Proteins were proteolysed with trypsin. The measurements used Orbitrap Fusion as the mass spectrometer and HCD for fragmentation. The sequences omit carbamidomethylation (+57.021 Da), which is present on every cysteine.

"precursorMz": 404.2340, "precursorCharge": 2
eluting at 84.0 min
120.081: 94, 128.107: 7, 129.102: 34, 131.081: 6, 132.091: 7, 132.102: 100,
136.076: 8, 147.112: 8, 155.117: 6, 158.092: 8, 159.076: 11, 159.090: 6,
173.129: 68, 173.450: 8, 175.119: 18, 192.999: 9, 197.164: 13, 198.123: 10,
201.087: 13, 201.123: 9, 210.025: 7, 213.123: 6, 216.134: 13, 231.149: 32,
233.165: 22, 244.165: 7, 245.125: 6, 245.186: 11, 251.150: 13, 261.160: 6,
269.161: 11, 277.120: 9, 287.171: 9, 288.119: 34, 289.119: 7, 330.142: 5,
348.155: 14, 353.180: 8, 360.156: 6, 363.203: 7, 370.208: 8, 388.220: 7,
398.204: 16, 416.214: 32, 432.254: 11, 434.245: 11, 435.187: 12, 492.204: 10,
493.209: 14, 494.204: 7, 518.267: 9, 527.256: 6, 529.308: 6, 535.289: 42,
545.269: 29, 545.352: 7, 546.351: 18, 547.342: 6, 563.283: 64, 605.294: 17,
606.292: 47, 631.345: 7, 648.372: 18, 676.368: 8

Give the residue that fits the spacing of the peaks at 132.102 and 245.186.
The two peaks differ by 113.084; this matches leucine or isoleucine (L/I), residue mass 113.084.

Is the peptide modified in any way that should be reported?
No, nothing to report.

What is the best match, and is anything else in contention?
1) KSAEFLL [0.95]

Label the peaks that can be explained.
{"132.102": "y1", "120.081": "Imm-F", "563.283": "b5", "535.289": "a5", "288.119": "internal-SAE", "416.214": "b4", "545.269": "b5-H2O", "648.372": "a6", "398.204": "b4-H2O", "348.155": "internal-AEF", "216.134": "b2", "435.187": "internal-SAEF", "269.161": "b3-H2O", "245.186": "y2", "198.123": "b2-H2O", "287.171": "b3", "676.368": "b6", "388.220": "a4", "330.142": "internal-AEF-H2O"}